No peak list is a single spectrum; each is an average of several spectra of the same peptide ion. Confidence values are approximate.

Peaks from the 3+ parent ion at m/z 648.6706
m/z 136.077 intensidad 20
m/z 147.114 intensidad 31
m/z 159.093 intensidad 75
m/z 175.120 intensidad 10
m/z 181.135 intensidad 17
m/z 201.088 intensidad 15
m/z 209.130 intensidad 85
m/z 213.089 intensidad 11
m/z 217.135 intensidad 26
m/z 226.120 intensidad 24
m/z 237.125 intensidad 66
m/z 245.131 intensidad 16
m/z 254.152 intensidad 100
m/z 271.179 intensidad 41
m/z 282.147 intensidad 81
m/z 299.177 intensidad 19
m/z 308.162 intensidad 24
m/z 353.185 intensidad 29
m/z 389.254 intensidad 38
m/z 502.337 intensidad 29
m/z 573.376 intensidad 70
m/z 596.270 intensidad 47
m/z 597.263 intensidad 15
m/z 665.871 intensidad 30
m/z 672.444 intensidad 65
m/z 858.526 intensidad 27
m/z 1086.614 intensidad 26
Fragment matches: y1 (147.114); imm(W) (159.093); internal AE (201.088); internal DP (213.089); internal PF-CO (217.135); internal PF (245.131); a2 (271.179); b2-NH3 (282.147); b2 (299.177); b3-NH3 (353.185); y3 (389.254); y4 (502.337); y5 (573.376); b5-H2O (596.270); b5-NH3 (597.263); y11²⁺ (665.871); y6 (672.444); y7 (858.526); y9 (1086.614)
Ranking:
- (+57.02)-QLAEDPFNNWVALNKK (very high)
Mods: carbamidomethylation on the N-terminus | Molecular formula: C88H134N24O26 | Calculated mass: 1942.9901 Da | Matched intensity: 67% | Bond coverage: 9 of 15 | From protein: Small ribosomal subunit protein bS1 (rpsA, P0AG67) | Order taken from the database: Q1-L2, A3-D5, P6-F7, N14-K15

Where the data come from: This sample is of Escherichia coli origin. Peptides were fragmented with HCD.